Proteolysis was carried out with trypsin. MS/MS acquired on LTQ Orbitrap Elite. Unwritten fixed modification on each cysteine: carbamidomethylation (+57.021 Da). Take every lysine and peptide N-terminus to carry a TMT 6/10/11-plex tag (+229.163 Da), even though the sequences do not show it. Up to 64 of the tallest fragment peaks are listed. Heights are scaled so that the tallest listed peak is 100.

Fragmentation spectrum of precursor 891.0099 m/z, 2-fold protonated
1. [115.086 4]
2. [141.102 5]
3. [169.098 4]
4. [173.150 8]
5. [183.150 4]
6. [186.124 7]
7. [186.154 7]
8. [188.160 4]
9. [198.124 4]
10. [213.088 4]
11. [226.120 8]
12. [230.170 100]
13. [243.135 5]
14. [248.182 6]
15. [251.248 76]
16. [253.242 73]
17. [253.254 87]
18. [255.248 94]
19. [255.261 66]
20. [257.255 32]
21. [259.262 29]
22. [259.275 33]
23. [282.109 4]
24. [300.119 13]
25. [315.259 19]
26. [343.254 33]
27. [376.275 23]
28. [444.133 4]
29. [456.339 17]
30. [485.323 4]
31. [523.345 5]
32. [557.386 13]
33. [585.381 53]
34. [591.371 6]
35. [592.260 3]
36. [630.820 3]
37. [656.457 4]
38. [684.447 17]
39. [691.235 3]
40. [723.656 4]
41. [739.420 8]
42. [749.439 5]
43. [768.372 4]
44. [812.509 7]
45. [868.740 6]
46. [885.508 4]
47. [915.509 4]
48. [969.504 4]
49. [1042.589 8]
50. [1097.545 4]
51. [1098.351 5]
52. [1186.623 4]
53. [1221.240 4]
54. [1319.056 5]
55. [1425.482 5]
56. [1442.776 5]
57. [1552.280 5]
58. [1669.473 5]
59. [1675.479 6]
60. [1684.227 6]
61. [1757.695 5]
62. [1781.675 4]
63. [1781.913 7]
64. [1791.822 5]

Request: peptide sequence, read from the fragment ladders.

Precursor m/z = 891.0099, charge = 2+, neutral mass = 1780.005 Da.

Series: y; read from: C-terminus; start: water plus a proton (19.018):
y1 376.275: +357.257 = K(+229.16)
y2 523.345: +147.070 = F
y4 739.420: +216.075 = possibly D + T, or E + S (order not shown)
y6 969.504: +230.084 = possibly E + T (order not shown)
MH+ - last y ion: 811.51 = a stretch of undetermined residues

b ladder, read from the N-terminal end, beginning with a proton (1.007):
b1 343.254: +342.247 = L/I with the terminal +229.16
b2 456.339: +113.085 = L/I
b3 585.381: +129.042 = E
b4 684.447: +99.066 = V
b5 812.509: +128.062 = Q
b7 1042.589: +230.080 = possibly E + T (order not shown)

These steps get as far as LLEVQ[230.080][216.075]FK, leaving the gaps open. Leu and Ile weigh the same, so both are written L.

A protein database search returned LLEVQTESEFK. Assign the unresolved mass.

TE weighs 230.090, for the gap of 230.080.
SE weighs 216.075, for the gap of 216.075.
The peptide's calculated mass is 1780.002 Da.

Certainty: 0.99
Annotation: 230.17 (tag ion) | 585.38 (b3) | 343.25 (b1) | 376.28 (y1) | 315.26 (a1) | 684.45 (b4) | 456.34 (b2) | 557.39 (a3) | 739.42 (y4) | 1042.59 (b7) | 812.51 (b5) | 523.35 (y2) | 969.50 (y6) | 656.46 (a4)